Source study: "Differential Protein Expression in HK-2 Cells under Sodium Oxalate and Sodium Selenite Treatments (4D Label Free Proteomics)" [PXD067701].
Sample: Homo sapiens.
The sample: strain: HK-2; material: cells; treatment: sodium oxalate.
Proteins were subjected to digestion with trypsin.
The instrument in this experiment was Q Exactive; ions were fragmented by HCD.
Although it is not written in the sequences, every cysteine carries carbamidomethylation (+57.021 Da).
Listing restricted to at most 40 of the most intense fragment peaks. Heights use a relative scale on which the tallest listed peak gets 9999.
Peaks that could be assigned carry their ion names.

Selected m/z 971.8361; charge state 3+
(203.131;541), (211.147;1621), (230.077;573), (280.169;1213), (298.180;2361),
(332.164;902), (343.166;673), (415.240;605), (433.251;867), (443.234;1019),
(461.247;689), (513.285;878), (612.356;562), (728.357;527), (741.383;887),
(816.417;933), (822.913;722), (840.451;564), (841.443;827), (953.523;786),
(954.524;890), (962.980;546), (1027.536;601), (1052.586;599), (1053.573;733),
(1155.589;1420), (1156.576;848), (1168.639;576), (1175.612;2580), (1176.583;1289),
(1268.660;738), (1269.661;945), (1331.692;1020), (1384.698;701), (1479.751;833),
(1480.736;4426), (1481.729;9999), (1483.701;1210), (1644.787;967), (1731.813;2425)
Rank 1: no reliable match